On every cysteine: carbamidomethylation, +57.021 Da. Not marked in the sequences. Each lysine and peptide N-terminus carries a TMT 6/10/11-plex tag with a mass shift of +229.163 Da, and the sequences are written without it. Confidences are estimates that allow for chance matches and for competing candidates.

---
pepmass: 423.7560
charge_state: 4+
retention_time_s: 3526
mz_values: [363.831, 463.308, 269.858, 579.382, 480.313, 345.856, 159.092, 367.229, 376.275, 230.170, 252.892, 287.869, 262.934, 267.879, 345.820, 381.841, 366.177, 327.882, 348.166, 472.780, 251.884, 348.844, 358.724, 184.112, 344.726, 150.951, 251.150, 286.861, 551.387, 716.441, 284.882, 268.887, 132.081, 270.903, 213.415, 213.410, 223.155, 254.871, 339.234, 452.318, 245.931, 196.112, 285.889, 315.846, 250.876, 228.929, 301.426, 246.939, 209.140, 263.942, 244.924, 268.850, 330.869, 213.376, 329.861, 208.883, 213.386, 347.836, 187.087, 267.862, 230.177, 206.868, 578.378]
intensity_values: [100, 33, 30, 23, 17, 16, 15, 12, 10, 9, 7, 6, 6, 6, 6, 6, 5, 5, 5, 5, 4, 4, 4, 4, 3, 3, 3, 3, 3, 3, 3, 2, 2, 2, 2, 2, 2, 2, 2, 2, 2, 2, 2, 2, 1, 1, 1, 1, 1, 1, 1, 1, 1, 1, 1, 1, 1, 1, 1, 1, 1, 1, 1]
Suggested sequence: HLVHLDWVSK
Match confidence: 0.99
Modifications: only the fixed ones | Elemental formula: C74[13C]8H128N18[15N]2O18 | Calculated monoisotopic mass: 1690.9925 Da | Mass error: +1.4 ppm | Matched intensity: 35% | Backbone bonds with an ion: 7 of 9 | Source protein: DmX-like protein 2 (Dmxl2, Q8BPN8) | Organism: Mus musculus | Observed mass: 1690.995 Da
Peaks accounted for: imm. W 159.092, y2-H2O²⁺ 223.155, cleaved tag 230.170, a1 339.234, b4²⁺ 358.724, internal HLD 366.177, b1 367.229, y1 376.275, a2 452.318, y2 463.308, b6²⁺ 472.780, b2 480.313, a3 551.387, b3 579.382, b4 716.441

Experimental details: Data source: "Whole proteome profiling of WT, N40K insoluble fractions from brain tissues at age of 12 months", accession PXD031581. Organism: Mus musculus. Recorded for this sample: run type: fraction series; material: hippocampus; time: 12 months of age; extract: RIPA-insoluble fraction (8 M urea, 2% SDS); tmt mix: wild type and N40K transgenic; fraction: 29. The proteins were cleaved with trypsin. Mass spectrometer: Q Exactive HF. Fragmentation method: HCD.